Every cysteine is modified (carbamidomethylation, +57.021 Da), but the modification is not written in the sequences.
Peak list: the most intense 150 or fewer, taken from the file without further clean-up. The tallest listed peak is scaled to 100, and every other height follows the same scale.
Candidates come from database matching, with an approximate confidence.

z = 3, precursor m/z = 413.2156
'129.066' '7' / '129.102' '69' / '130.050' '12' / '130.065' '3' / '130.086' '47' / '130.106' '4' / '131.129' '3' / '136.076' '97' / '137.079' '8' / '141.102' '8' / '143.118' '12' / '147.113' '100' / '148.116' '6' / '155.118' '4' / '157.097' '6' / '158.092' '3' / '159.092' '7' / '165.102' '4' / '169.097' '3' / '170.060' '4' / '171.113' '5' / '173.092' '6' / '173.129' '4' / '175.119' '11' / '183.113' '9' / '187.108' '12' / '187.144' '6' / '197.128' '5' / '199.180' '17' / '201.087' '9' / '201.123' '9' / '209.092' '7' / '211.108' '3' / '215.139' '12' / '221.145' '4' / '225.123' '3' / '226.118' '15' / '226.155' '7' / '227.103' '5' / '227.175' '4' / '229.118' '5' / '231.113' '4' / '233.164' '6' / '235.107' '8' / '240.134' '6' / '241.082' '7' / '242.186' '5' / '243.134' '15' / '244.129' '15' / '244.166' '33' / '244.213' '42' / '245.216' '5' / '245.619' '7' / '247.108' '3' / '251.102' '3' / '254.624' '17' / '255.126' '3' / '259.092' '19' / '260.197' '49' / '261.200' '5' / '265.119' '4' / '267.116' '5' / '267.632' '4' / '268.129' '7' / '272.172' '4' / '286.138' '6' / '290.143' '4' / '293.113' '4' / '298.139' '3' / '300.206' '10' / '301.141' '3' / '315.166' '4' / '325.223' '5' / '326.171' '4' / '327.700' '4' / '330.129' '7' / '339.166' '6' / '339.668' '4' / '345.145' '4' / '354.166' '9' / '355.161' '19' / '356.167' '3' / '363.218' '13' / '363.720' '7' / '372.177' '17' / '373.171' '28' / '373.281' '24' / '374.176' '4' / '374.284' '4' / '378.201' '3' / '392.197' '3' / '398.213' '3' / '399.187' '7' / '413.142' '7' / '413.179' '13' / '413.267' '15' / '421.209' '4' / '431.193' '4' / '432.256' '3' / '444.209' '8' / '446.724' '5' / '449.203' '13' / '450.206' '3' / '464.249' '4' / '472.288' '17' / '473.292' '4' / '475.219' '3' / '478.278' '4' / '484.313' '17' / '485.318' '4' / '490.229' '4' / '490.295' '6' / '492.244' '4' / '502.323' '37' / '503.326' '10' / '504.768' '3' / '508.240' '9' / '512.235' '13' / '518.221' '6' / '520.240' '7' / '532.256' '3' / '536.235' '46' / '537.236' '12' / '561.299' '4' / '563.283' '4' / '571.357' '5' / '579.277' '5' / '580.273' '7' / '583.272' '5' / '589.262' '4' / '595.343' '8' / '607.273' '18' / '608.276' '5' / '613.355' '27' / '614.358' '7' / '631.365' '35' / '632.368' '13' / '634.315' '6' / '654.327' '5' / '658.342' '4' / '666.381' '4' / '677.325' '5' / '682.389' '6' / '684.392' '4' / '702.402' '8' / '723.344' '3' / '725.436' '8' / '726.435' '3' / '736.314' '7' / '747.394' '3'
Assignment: DKEYAEELIK (confidence 0.99)
Modified residues: none | Chemical formula: C55H88N12O20 | Calculated monoisotopic mass: 1236.6238 Da | Precursor error: +1.0 ppm | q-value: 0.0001
Peak identities: y1 147.113; immonium Y 136.076; y1-H2O 129.102; y2 260.197; y1-NH3 130.086; b4 536.235; y4 502.323; y5 631.365; b3 373.171; y5-H2O 613.355; y3 373.281; internal EE 259.092; b3-H2O 355.161; b5 607.273; y4-H2O 484.313; internal EEL 372.177; internal LI-CO 199.180; internal EL 243.134; b2 244.129; b2-H2O 226.118; y5 isotope 632.368; b4 isotope 537.236; internal EL-CO 215.139; y4 isotope 503.326; internal AE 201.087; internal EEL-H2O 354.166; a4 508.240; internal YA 235.107; immonium Y isotope 137.079; y6 702.402; internal EE-H2O 241.082; y5-H2O isotope 614.358; b6 736.314; internal AEE 330.129; y3++ 187.144; y1 isotope 148.116; internal AE-CO 173.092; b4-H2O 518.221; y2-H2O 242.186; b2-NH3 227.103; y2 isotope 261.200; b5 isotope 608.276; a5 579.277; internal EY 293.113; internal LI 227.175; b3 isotope 374.176; y4-H2O isotope 485.318; b5-H2O 589.262; internal KEY 421.209; y3 isotope 374.284; internal EY-CO 265.119; internal KEYA 492.244; y6-H2O 684.392; internal EL-H2O 225.123; b3-H2O isotope 356.167

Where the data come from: Organism of origin: Entamoeba histolytica HM-1:IMSS. The protease used was trypsin. The measurements were made on Orbitrap Fusion Lumos.